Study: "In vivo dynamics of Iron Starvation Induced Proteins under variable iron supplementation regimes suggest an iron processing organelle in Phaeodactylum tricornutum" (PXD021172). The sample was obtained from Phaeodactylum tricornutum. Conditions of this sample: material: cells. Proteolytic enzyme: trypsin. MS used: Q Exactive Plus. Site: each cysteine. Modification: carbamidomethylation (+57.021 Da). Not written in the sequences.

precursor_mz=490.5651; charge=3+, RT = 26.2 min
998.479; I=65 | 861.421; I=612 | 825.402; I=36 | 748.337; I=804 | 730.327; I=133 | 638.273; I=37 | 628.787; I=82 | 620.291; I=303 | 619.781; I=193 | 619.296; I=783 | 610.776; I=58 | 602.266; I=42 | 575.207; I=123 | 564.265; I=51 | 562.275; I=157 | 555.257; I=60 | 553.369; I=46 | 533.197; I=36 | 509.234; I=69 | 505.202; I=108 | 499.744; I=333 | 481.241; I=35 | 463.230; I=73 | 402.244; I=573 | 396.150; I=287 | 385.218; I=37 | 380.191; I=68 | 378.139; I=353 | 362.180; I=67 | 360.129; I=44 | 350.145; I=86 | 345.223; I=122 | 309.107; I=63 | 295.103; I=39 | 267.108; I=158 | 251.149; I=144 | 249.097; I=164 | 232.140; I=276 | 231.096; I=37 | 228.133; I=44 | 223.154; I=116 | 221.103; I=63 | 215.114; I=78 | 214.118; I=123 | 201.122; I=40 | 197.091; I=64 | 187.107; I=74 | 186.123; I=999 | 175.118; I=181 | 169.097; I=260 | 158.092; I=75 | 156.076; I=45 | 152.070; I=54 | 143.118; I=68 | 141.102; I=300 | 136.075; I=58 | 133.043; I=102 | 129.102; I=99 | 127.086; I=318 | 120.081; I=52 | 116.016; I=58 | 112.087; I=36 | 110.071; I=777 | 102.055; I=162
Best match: NVEEHLEGCGLGR
Assignment confidence: secure
Elemental formula: C59H96N20O22S | Monoisotopic mass: 1468.6729 Da | Precursor mass error: +0.4 ppm | Matched intensity: 76% | Bond coverage: 11 of 12 | From protein: ABC transporter domain-containing protein (PHATRDRAFT_27838, B7G0T6) | Protein positions: 864-876 | Organism: Phaeodactylum tricornutum | Residues whose order the peaks leave open: N1-V2
Assigned peaks: 186.123: a2 | 748.337: y7 | 619.296: y6 | 110.071: imm. H | 861.421: y8 | 402.244: y4 | 378.139: internal EEH-18 | 499.744: y9^2 | 396.150: internal EEH | 232.140: y2 | 619.781: b11^2 | 175.118: y1 | 249.097: internal EH-18 | 102.055: imm. E | 267.108: internal EH | 562.275: y5 | 251.149: internal HL | 730.327: y7-18 | 214.118: b2 | 345.223: y3 | 223.154: internal HL-28 | 133.043: imm. C(cam) | 628.787: y11^2 | 215.114: y2-17 | 158.092: y1-17 | 509.234: internal EEHL | 380.191: internal EHL | 362.180: internal EHL-18 | 998.479: y9 | 197.091: b2-17 | 555.257: y10-18^2 | 564.265: y10^2 | 228.133: internal GLG | 602.266: y6-17 | 385.218: y4-17 | 112.087: imm. R-17